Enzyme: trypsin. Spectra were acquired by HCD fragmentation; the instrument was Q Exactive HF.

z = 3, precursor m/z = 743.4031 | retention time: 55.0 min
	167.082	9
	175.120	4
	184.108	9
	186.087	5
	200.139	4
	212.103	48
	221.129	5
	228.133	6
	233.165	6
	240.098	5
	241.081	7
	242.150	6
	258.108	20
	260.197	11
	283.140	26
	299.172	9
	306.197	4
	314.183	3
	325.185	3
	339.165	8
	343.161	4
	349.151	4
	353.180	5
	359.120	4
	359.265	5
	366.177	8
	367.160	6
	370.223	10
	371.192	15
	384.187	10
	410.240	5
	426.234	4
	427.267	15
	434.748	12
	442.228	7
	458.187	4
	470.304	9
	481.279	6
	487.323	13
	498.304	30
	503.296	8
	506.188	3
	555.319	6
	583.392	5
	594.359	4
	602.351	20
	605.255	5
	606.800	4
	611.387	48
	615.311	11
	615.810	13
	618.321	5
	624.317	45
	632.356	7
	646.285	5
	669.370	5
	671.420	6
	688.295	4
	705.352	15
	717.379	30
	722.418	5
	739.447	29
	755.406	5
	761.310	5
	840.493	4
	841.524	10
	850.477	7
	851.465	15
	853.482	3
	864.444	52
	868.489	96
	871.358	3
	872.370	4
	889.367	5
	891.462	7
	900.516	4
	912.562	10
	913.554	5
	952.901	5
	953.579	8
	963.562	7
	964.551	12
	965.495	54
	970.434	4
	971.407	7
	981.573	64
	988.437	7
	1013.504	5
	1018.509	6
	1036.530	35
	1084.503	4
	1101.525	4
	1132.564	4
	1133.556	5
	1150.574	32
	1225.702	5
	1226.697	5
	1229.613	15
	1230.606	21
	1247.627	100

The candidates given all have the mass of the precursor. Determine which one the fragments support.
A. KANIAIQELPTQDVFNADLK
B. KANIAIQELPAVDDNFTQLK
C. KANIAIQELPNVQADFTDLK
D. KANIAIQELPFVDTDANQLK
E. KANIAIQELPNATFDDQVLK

E.

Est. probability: 99%
Ions assigned: 184.108 (internal PN-CO) | 186.087 (internal AN) | 200.139 (b2) | 212.103 (internal PN) | 228.133 (internal NI) | 240.098 (internal QE-H2O) | 242.150 (internal IQ) | 258.108 (internal QE) | 260.197 (y2) | 283.140 (internal PNA) | 299.172 (internal ANI) | 306.197 (b6 2+) | 314.183 (b3) | 325.185 (internal LPN) | 343.161 (internal DQV) | 353.180 (internal IQE-H2O) | 359.120 (internal DDQ) | 359.265 (y3) | 370.223 (b7 2+) | 371.192 (internal IQE) | 384.187 (internal PNAT) | 410.240 (b4-NH3) | 426.234 (b8-NH3 2+) | 427.267 (b4) | 434.748 (b8 2+) | 442.228 (internal AIQE) | 458.187 (internal DDQV) | 481.279 (b5-NH3) | 487.323 (y4) | 498.304 (b5) | 506.188 (internal FDDQ) | 583.392 (a6) | 594.359 (b6-NH3) | 602.351 (y5) | 611.387 (b6) | 615.311 (y11-H2O 2+) | 615.810 (y11-NH3 2+) | 624.317 (y11 2+) | 632.356 (b12 2+) | 646.285 (internal PNATFD) | 717.379 (y6) | 722.418 (b7-NH3) | 739.447 (b7) | 840.493 (a8) | 850.477 (b8-H2O) | 851.465 (b8-NH3) | 864.444 (y7) | 868.489 (b8) | 953.579 (a9) | 963.562 (b9-H2O) | 964.551 (b9-NH3) | 965.495 (y8) | 981.573 (b9) | 1036.530 (y9) | 1132.564 (y10-H2O) | 1133.556 (y10-NH3) | 1150.574 (y10) | 1229.613 (y11-H2O) | 1230.606 (y11-NH3) | 1247.627 (y11)